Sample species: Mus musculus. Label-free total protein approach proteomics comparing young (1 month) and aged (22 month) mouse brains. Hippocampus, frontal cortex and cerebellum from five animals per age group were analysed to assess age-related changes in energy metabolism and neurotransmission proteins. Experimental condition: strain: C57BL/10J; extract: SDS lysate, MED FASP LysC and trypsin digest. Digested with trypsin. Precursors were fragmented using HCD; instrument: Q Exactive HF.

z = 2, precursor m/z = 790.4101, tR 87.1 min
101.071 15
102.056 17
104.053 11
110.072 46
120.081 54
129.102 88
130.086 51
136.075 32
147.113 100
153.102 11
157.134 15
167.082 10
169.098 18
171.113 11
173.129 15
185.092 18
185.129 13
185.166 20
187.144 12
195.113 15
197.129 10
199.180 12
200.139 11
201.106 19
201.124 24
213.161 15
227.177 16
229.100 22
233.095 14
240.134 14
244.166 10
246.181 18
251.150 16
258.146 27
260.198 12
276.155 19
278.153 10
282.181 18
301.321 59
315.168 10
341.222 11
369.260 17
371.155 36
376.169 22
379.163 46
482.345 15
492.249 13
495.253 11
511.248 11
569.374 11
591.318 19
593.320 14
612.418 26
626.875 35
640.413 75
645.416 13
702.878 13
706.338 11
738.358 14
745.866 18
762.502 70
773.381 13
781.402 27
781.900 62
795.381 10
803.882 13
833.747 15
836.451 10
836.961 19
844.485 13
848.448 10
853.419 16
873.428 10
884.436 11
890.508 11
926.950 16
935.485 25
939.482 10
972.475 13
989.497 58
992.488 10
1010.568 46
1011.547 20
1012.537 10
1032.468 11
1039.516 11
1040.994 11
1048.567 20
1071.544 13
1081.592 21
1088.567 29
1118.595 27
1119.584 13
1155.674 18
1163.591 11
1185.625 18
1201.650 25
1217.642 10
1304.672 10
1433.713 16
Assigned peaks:
m/z 147.113: y1
m/z 129.102: y1-H2O
m/z 781.900: precursor-NH3 2+
m/z 989.497: b8
m/z 120.081: immonium F
m/z 130.086: y1-NH3
m/z 379.163: y3
m/z 1088.567: b9
m/z 258.146: y2-H2O
m/z 781.402: precursor-H2O 2+
m/z 1201.650: b10
m/z 276.155: y2
m/z 591.318: y5
m/z 1185.625: y10-H2O
m/z 369.260: internal RLV
m/z 102.056: immonium E
m/z 1433.713: b12
m/z 101.071: a1
m/z 593.320: y10-H2O 2+
m/z 492.249: y4
m/z 1071.544: b9-NH3
m/z 972.475: b8-NH3
m/z 495.253: b8 2+
m/z 706.338: y6
m/z 1304.672: b11
Proposed sequence: QTFERLVDVICEK
Certainty: near certain
Theoretical neutral mass: 1578.8076 Da | Error: -1.2 ppm | Bonds covered: 6 of 12 | From protein: Ras-related protein Rab-3A (Rab3a, P63011) | Measured neutral mass: 1578.806 Da | Order not fixed by the main ion series: Q1-V7